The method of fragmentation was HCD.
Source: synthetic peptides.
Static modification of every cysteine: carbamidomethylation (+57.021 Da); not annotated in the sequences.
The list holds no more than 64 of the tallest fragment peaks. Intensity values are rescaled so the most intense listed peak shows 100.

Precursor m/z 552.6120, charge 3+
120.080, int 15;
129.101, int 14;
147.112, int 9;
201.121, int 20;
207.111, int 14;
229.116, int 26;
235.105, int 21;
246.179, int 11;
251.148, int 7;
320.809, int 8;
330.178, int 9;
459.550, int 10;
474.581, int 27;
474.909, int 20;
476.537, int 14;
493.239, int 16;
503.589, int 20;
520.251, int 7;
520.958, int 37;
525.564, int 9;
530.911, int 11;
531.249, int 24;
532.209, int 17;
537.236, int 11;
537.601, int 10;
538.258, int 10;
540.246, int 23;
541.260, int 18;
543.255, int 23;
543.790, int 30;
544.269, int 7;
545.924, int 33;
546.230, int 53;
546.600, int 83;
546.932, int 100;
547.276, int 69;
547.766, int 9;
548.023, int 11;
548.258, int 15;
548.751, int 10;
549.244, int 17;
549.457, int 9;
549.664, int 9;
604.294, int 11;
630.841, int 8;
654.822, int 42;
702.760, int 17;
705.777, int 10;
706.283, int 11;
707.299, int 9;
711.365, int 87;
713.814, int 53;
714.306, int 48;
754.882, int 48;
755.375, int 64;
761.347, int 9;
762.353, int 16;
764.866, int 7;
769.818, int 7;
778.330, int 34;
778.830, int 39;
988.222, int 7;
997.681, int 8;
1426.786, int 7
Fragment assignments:
y(1) +K: 147.112
y(9)^2: 547.276
y(10)^2 +N: 604.294
y(11)^2 +T: 654.822
y(12)^2 +L: 711.365
y(12)^3: 474.581
y(13)^2 +S: 754.882
y(13)^3: 503.589
b(2) +FS: 235.105
b(13)^2: 755.375
y(1)-H2O: 129.101
b(3)-H2O: 330.178
a(2): 207.111
parent-H2O^3: 546.600
parent-NH3^3: 546.932
Imm-F: 120.080
Sequence: FSLTNHQRSHTAEK - probable
Formula: C70H110N24O23 | Theoretical neutral mass: 1654.8176 Da | Error: -2.0 ppm | Intensity explained: 43% | Measured neutral mass: 1654.814 Da | Stretches of unproven order: H6-E13